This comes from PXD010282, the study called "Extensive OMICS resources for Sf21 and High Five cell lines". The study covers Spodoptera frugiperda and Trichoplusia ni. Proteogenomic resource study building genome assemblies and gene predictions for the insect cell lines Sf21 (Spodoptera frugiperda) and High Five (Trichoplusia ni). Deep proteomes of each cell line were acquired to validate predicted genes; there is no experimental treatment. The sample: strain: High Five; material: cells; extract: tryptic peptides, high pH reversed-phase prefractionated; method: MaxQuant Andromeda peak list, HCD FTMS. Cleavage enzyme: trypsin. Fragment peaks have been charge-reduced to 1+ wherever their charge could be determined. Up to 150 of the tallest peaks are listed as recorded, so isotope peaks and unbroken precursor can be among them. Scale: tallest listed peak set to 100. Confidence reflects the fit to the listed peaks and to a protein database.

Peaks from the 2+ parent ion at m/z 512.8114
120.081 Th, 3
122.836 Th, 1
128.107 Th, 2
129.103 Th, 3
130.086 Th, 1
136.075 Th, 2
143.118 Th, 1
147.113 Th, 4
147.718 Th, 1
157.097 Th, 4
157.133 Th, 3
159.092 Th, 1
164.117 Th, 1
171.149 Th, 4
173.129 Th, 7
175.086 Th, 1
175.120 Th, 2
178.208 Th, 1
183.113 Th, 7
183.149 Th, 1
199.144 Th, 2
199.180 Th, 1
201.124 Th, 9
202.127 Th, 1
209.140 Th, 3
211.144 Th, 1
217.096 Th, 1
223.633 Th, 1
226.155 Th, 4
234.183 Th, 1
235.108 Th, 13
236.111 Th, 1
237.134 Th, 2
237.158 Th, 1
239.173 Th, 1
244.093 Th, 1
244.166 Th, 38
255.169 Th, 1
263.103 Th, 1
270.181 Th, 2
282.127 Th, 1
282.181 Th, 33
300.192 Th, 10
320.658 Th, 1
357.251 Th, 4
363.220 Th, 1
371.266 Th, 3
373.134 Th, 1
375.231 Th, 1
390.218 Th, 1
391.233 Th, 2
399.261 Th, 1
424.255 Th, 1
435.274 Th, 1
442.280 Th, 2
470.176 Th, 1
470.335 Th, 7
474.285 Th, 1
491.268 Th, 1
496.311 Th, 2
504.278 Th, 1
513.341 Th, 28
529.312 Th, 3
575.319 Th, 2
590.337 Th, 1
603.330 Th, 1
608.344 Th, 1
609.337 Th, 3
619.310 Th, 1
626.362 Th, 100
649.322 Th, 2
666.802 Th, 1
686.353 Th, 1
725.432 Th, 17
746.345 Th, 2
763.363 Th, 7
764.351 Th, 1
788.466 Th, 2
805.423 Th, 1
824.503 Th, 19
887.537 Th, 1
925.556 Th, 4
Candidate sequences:
#1 VTVVPSGPLR: confident, 99%
Modifications: none
Chemical formula: C46H81N13O13
Calculated mass: 1023.6077 Da
Explained intensity: 58%
Cleavages seen: 7 of 9
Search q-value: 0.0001
Measured neutral mass: 1023.608 Da
Peak annotations: y6 626.362; b3-H2O 282.181; y8 824.503; y7 725.432; b3 300.192; b2 201.124; b2-H2O 183.113; a2 173.129; y9 925.556; internal VV-CO 171.149; y5 529.312; a4 371.266; y6-NH3 609.337; internal VV 199.144; y1 175.120; y4 442.280; b5 496.311; y7++ 363.220; b4 399.261; b2 M+1 202.127; internal PL 211.144; internal PL-CO 183.149